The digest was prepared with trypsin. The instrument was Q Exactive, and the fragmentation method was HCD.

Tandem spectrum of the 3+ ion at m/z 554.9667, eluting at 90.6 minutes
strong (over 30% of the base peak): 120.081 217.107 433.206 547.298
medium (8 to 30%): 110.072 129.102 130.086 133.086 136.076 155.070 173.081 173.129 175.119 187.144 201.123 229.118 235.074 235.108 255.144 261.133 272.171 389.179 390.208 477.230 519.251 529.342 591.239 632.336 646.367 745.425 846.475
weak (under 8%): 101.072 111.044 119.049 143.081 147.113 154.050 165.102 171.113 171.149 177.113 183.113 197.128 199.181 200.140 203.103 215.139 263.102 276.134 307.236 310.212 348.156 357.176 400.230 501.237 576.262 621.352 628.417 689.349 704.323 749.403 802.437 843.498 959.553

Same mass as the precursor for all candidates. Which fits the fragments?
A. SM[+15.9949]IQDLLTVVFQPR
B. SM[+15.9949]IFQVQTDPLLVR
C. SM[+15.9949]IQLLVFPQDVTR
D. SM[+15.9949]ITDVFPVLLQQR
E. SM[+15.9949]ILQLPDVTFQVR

SM[+15.9949]IQDLLTVVFQPR, choice A. Matched fragment ions of the b and y series: 12 for A, 3 for B, 3 for C, 3 for D and 3 for E.

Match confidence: 0.99
Interpreted peaks: 175.119 y1, 272.171 y2, 400.230 y3, 547.298 y4, 646.367 y5, 745.425 y6, 846.475 y7, 959.553 y8, 235.074 b2, 348.156 b3, 591.239 b5, 704.323 b6, 255.144 y2-NH3, 357.176 IQD internal, 101.072 immonium Q, 120.081 immonium F